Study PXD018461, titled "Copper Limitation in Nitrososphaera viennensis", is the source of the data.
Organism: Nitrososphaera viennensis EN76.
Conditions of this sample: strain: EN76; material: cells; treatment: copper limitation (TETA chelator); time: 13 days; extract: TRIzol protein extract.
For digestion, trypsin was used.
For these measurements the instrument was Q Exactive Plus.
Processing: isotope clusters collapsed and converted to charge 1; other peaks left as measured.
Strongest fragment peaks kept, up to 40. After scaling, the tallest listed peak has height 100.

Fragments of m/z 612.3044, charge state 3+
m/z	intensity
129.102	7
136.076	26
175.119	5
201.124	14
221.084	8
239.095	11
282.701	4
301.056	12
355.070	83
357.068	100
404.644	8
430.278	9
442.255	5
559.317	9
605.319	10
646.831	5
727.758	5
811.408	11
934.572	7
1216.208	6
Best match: RWVYQQYDHEVGVR (0.90)
Monoisotopic mass: 1833.8911 Da | Explained intensity: 22% | Protein match: Phosphoribosylformylglycinamidine synthase subunit PurL (purL, A0A060HNR8) | Protein's organism: Nitrososphaera viennensis | Observed mass: 1833.891 Da | Residues whose order the peaks leave open: R1-V3, Q5-Y7, D8-H9, V11-V13
Annotated peaks:
* 175.119 = y1
* 430.278 = y4
* 559.317 = y5
* 811.408 = y7
* 442.255 = b3
* 605.319 = b4
* 136.076 = imm Y